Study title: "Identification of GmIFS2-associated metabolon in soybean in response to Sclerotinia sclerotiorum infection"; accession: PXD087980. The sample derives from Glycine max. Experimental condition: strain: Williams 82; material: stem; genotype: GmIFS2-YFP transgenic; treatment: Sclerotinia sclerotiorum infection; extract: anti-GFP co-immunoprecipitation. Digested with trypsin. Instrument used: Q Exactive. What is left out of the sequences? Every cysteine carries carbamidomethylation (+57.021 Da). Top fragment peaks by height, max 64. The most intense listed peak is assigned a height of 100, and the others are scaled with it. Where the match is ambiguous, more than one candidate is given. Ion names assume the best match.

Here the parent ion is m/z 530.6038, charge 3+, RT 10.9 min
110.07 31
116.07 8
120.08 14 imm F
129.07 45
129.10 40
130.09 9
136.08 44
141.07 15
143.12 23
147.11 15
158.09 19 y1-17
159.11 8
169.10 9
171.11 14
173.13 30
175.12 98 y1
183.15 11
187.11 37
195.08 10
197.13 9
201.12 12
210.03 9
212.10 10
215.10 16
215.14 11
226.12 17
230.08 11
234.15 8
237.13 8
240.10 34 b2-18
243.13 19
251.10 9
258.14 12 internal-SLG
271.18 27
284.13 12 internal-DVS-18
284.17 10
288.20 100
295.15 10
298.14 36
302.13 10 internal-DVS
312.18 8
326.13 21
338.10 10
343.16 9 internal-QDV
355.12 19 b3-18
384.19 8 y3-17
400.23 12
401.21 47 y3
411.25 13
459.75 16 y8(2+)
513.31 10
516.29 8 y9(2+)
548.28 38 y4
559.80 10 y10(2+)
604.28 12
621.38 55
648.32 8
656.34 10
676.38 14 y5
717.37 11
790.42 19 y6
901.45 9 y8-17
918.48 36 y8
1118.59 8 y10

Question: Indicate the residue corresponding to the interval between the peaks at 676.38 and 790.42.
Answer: The spacing comes out at 114.04. That corresponds to asparagine (N), residue mass 114.04.

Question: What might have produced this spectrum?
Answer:
1. EQDVSLGANKFPER (prob. 99%)